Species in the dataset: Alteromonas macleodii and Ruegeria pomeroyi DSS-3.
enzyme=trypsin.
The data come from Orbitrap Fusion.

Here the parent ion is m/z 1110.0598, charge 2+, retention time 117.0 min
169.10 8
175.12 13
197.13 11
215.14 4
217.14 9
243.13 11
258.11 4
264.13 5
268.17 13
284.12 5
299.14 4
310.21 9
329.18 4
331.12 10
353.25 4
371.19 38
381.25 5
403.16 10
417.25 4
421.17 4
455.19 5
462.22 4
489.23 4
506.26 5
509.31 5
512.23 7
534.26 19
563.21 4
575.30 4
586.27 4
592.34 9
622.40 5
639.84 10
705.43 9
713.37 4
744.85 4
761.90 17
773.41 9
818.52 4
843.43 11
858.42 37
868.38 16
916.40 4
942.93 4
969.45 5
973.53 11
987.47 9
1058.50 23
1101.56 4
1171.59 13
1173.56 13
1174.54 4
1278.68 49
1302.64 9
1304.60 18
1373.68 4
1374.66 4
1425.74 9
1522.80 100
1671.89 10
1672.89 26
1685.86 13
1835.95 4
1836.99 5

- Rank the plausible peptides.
  IEQYYPFPAHSLINELER - near certain, 99%

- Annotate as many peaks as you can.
  169.10 internal-PA, 175.12 y1, 215.14 a2, 243.13 b2, 258.11 internal-EQ, 371.19 b3, 403.16 internal-EQY-18, 417.25 y3, 421.17 internal-EQY, 455.19 internal-QYY, 506.26 a4, 534.26 b4, 639.84 y11^2, 713.37 y12^2, 761.90 y13^2, 773.41 y6, 843.43 y14^2, 973.53 y8, 1278.68 y11, 1425.74 y12, 1522.80 y13, 1685.86 y14

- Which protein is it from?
  2-oxoglutarate dehydrogenase E1 component (sucA, Q5LXC7, Ruegeria pomeroyi), residues 892 to 909.